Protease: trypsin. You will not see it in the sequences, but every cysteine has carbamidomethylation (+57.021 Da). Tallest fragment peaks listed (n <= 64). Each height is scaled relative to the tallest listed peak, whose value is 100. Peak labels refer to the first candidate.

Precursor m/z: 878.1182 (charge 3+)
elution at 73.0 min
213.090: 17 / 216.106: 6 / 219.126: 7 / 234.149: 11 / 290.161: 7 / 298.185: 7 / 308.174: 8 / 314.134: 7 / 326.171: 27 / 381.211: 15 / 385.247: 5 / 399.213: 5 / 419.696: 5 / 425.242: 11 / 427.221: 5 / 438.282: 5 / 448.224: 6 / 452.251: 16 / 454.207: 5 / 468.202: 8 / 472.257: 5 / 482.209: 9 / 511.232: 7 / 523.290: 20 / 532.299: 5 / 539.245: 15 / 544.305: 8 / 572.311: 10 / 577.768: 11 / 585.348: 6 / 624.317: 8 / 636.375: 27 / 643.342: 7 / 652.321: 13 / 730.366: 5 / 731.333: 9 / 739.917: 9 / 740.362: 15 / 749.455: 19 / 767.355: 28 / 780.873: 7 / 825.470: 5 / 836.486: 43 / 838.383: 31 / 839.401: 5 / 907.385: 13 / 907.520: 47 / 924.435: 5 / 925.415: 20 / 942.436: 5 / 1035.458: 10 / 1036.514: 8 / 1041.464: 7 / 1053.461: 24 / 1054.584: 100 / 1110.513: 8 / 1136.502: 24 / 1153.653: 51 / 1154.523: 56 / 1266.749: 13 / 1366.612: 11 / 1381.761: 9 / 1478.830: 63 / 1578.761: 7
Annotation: y2 at 234.15, y3 at 381.21, y4 at 452.25, y5 at 523.29, y6 at 636.38, y7 at 749.46, y8 at 836.49, y9 at 907.52, y10 at 1054.58, y11 at 1153.65, y12 at 1266.75, y13 at 1381.76, y14 at 1478.83, y14^2 at 739.92, b3 at 308.17, b4 at 468.20, b5 at 539.25, b6 at 652.32, b7 at 767.36, b8 at 838.38, b8^2 at 419.70, b9 at 925.42, b10 at 1053.46, b11 at 1154.52, b11^2 at 577.77, b13 at 1366.61, b14^2 at 740.36, b15 at 1578.76, b18^2 at 942.44, b3-18 at 290.16, b9-18^2 at 454.21, b10-18 at 1035.46, b11-18 at 1136.50, b14-18^2 at 731.33, b15-18^2 at 780.87, internal TPD at 314.13, internal PDI at 326.17, internal ASIL at 385.25, internal PDIV at 425.24, internal TPDI at 427.22, internal PDIVF at 572.31, internal PDIVFA at 643.34
Candidates:
1. GIHCAIDASQTPDIVFASILAAFSK (prob. 0.99)
Mods: only the fixed ones
Molecular formula: C118H186N30O36S
Precursor mass error: -1.5 ppm
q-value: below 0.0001
Order not shown by the fragments: G1-H3, S24-K25